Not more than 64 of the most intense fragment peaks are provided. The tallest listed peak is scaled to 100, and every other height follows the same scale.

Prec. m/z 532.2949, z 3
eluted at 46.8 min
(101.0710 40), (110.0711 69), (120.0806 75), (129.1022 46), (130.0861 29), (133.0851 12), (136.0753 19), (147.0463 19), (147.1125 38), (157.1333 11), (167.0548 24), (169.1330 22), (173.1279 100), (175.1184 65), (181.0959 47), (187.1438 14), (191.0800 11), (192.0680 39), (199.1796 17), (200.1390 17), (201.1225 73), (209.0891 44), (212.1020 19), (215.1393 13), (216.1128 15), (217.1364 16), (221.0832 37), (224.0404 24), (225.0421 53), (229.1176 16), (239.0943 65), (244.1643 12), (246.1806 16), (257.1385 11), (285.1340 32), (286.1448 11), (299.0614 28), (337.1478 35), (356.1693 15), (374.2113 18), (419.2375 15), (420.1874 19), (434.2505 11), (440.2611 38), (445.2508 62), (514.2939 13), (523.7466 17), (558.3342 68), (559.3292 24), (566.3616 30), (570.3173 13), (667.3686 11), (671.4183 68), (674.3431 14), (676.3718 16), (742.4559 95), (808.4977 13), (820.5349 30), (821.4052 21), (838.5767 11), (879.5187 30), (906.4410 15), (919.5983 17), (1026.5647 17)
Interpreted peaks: y(1) +R 175.1184 | y(3) +AQ 374.2113 | y(4) +A 445.2508 | y(5) +L 558.3342 | y(6) +L 671.4183 | y(7) +A 742.4559 | y(8) +H 879.5187 | y(8)++ 440.2611 | y(12)-NH3++ 676.3718 | b(2)-H2O 209.0891 | b(3)-H2O 337.1478 | b(8)-H2O 906.4410 | int. FHA 356.1693 | Q immonium 101.0710 | H immonium 110.0711 | F immonium 120.0806
Ranked matches:
  EPQTLFHALLAAQR	99%
Mods: none
Elemental formula: C72H115N21O20
Theoretical neutral mass: 1593.8627 Da
Precursor error: +0.1 ppm
Matched intensity: 39%
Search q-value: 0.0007
Precursor neutral mass: 1593.863 Da
Order not shown by the fragments: E1-F6, A12-Q13

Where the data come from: The proteins were cleaved with trypsin. The data come from Q Exactive HF.